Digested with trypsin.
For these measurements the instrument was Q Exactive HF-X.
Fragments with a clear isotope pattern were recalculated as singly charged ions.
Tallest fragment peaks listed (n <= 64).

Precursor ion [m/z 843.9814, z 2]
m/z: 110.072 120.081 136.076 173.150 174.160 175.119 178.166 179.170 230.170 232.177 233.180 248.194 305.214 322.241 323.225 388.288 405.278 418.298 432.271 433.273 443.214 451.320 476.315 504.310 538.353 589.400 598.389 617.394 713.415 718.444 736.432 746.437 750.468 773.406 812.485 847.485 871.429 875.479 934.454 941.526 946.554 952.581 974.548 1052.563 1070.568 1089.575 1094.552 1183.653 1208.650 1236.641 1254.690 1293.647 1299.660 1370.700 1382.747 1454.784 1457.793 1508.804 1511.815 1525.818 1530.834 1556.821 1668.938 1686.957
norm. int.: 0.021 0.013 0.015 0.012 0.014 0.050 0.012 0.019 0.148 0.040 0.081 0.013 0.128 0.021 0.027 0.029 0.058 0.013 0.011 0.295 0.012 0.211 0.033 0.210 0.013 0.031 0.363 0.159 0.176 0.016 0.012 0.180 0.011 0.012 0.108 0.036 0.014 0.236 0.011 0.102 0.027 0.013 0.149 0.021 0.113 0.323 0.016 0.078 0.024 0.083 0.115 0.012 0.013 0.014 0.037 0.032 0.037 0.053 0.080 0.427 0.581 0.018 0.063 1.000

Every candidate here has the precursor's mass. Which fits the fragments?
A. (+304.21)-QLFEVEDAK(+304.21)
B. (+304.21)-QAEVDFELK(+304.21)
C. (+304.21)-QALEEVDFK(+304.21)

C, that is, (+304.21)-QALEEVDFK(+304.21). In terms of matched b and y ions, the counts are 4 for A, 6 for B and 16 for C.

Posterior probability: 99%
Marked peaks:
- 451.320: y1
- 598.389: y2
- 713.415: y3
- 812.485: y4
- 941.526: y5
- 1070.568: y6
- 1183.653: y7
- 1254.690: y8
- 433.273: b1
- 504.310: b2
- 617.394: b3
- 746.437: b4
- 875.479: b5
- 974.548: b6
- 1089.575: b7
- 1236.641: b8
- 1052.563: y6-H2O
- 405.278: a1
- 476.315: a2
- 589.400: a3
- 718.444: a4
- 847.485: a5
- 946.554: a6
- 1208.650: a8
- 1686.957: p
- 443.214: int ALEE
- 120.081: Imm-F
- 305.214: whole tag